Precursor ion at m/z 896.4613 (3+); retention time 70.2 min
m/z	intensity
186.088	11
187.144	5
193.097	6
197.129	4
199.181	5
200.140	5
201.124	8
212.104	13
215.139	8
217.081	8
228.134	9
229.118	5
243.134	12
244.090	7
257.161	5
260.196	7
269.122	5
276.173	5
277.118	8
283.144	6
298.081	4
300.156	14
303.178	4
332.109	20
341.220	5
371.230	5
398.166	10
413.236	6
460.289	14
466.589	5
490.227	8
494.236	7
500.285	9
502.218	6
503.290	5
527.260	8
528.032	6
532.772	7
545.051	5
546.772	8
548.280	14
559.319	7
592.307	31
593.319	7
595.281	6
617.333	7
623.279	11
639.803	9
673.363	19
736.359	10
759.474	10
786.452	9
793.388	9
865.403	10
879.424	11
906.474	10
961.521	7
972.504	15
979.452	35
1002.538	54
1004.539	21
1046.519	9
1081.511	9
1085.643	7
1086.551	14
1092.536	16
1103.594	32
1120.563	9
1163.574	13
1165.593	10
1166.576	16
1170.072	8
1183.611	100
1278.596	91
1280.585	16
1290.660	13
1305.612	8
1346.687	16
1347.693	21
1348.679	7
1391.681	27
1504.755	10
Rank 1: DGEAIHIENIADIIPNGELNGNQLK
ID confidence: firm, 99%
Lower-ranked matches: none in contention
PTMs: none
Elemental formula: C115H187N33O41
Explained intensity: 56%
Cleavages seen: 15 of 24
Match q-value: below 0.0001
Observed mass: 2686.362 Da
Interpreted peaks:
200.14 internal NI-CO
201.12 internal DI-CO
212.10 internal PN
215.14 internal IE-CO
228.13 internal NI
229.12 internal DI
243.13 internal IE
244.09 internal EN
260.20 y2
269.12 internal PNG
300.16 internal IAD
371.23 y3-NH3
398.17 internal PNGE
490.23 b9 2+
494.24 internal HIEN
546.77 b10 2+
559.32 y5
592.31 y11 2+
595.28 a6
623.28 b6
639.80 b12 2+
673.36 y6
736.36 b7
786.45 y7
865.40 b8
972.50 y9
979.45 b9
1086.55 y10
1092.54 b10
1163.57 b11
1165.59 y11-H2O
1166.58 y11-NH3
1183.61 y11
1278.60 b12
1391.68 b13
1504.76 b14

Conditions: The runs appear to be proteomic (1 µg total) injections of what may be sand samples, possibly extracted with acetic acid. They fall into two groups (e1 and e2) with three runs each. Proteolytic enzyme: trypsin. Spectra were acquired by HCD fragmentation.